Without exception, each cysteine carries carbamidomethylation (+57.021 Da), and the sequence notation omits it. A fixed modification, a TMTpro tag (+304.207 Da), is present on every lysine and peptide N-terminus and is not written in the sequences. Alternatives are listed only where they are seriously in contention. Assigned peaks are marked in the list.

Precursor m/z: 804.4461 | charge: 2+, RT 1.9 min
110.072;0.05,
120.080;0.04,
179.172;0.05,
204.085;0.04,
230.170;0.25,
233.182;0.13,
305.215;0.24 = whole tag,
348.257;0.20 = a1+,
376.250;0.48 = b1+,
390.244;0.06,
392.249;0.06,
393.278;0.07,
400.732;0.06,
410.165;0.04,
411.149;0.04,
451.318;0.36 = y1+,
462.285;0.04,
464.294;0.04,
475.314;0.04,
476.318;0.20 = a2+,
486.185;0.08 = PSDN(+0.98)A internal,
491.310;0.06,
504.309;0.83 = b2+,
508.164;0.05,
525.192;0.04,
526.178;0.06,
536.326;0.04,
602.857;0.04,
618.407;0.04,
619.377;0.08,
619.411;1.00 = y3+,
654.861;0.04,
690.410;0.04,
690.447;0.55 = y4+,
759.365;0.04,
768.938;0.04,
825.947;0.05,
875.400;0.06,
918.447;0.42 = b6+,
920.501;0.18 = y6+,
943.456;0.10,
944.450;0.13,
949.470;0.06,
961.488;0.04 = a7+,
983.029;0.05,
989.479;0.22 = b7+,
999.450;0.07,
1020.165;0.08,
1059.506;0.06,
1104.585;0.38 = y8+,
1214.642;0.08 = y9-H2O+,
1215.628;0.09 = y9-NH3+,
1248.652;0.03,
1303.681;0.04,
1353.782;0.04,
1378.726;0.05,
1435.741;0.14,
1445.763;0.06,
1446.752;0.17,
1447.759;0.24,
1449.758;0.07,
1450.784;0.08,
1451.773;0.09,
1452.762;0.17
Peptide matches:
* AQPSDN(+0.98)APAK (confidence 99%)
Elemental formula: C57[13C]14H116N14[15N]4O23
Monoisotopic mass: 1606.8812 Da
Precursor error: -2.2 ppm
Share of listed intensity explained: 61%
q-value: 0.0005
Organism: Homo sapiens
Precursor neutral mass: 1606.878 Da
Order taken from the database: P3-S4, D5-N6, P8-A9

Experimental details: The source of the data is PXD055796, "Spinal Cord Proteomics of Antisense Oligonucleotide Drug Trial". The sample was taken from Homo sapiens. The peptides come from proteins digested with trypsin. For these measurements the instrument was Orbitrap Astral and fragmentation was done by HCD.